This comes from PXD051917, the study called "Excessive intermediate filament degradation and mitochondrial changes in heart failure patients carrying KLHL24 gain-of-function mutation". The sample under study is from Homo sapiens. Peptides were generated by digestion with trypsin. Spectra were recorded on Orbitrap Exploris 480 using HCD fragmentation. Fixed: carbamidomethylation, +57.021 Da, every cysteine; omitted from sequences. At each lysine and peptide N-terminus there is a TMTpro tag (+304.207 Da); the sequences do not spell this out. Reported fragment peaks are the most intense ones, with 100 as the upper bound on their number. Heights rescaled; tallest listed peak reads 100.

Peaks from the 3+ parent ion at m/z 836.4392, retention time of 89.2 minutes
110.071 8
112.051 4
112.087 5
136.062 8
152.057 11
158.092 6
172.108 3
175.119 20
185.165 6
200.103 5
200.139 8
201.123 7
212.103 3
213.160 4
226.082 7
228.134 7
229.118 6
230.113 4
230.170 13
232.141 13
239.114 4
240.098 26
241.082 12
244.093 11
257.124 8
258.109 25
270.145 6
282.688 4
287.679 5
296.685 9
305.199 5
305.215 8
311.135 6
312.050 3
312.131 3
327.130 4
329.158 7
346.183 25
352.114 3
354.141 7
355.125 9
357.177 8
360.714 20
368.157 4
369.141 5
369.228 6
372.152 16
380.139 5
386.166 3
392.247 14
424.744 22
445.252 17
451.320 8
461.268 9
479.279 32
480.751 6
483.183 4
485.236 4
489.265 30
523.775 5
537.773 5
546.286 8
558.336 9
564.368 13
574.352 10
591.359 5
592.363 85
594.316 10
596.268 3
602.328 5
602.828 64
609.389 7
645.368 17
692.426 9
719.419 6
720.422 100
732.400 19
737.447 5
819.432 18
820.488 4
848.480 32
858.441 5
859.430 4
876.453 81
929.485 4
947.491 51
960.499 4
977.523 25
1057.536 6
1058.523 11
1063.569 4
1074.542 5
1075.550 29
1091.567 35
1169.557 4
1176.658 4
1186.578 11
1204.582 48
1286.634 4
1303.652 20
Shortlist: {"SSLQQENLVEQAGSSSLVNGR": 0.99}
Molecular formula: C97[13C]7H176N30[15N]2O39
Theoretical neutral mass: 2506.2948 Da
Matched intensity: 72%
Protein: MICAL-like protein 1 (MICALL1, Q8N3F8)
Location: 323-343
Organism: Homo sapiens
Order not fixed by the main ion series: none
Assigned peaks: Imm-R-17 at 112.087; y1-17 at 158.092; int. QA-28 at 172.108; y1 at 175.119; int. LV-28 at 185.165; int. QA at 200.103; int. NL-28 at 200.139; int. SL at 201.123; int. LV at 213.160; int. EN-18 at 226.082; int. NL at 228.134; int. VE at 229.118; int. QE-28 at 230.113; y2 at 232.141; int. QE-18 at 240.098; int. EN at 244.093; int. QQ at 257.124; int. QE at 258.109; tag ion at 305.215; y3-17 at 329.158; y3 at 346.183; int. QEN-18 at 354.141; int. ENL at 357.177; int. QQE-18 at 368.157; int. QEN at 372.152; int. QQE at 386.166; b1 at 392.247; y4 at 445.252; b2-18 at 461.268; b2 at 479.279; int. QENL at 485.236; y5 at 558.336; a3 at 564.368; b3-18 at 574.352; b3 at 592.363; y6 at 645.368; a4 at 692.426; b4 at 720.422; y7 at 732.400; y8 at 819.432; a5 at 820.488; b5 at 848.480; y9-18 at 858.441; y9-17 at 859.430; y9 at 876.453; y10-18 at 929.485; y10 at 947.491; b6-17 at 960.499; b6 at 977.523; y11-18 at 1057.536; a7 at 1063.569; b7-17 at 1074.542; y11 at 1075.550; b7 at 1091.567; y12-18 at 1186.578; y12 at 1204.582; y13-17 at 1286.634; y13 at 1303.652